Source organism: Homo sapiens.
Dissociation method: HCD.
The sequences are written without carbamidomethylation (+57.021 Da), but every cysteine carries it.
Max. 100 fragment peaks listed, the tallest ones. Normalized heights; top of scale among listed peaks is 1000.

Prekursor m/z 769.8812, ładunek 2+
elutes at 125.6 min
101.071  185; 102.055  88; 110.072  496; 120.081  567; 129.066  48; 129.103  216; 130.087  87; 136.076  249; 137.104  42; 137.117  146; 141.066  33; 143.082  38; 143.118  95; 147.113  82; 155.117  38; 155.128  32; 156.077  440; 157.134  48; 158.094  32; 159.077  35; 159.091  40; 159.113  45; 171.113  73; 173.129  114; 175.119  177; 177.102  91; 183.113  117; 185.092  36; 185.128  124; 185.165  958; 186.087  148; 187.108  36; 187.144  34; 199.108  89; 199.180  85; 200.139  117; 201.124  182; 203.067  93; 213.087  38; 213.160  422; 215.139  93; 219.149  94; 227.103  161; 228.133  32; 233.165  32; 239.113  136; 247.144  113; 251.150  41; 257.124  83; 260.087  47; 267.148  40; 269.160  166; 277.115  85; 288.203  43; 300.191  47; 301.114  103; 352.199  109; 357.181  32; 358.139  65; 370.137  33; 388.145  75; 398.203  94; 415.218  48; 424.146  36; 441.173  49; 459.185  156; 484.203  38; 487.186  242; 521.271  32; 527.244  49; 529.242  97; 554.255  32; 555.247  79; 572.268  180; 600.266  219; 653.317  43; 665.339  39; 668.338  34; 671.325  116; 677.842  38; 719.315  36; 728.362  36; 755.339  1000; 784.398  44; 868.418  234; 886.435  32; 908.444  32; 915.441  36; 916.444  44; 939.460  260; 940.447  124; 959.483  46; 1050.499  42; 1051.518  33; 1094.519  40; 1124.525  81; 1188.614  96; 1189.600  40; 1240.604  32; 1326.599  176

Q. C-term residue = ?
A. Histidine (H)

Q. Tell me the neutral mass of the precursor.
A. 1537.748 Da [(m/z − 1.00728) × 2].

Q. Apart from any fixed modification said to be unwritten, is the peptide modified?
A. No modifications to list.

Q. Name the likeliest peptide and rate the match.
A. LVSDGQALPEMEIH, confident, 99%

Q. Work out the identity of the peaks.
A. 156.077 -> y1, 269.160 -> y2, 398.203 -> y3, 529.242 -> y4, 755.339 -> y6, 868.418 -> y7, 939.460 -> y8, 1326.599 -> y12, 213.160 -> b2, 300.191 -> b3, 415.218 -> b4, 251.150 -> y2-H2O, 1050.499 -> y9-NH3, 554.255 -> y10-NH3^2, 185.165 -> a2, 157.134 -> int. AL-CO, 158.094 -> int. GQ-CO, 159.113 -> int. VS-CO, 185.128 -> int. AL, 186.087 -> int. GQ, 187.108 -> int. VS, 199.108 -> int. PE-CO, 203.067 -> int. SD, 227.103 -> int. PE, 257.124 -> int. GQA, 260.087 -> int. SDG, 301.114 -> int. DGQ, 388.145 -> int. SDGQ, 487.186 -> int. PEME, 600.266 -> int. PEMEI, 101.071 -> immonium Q, 102.055 -> immonium E, 110.072 -> immonium H

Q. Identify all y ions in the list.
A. y1, y2, y3, y4, y6, y7, y8 and y12.

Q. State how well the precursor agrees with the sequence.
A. Theoretical m/z = 769.8796, thus error = +2.1 ppm.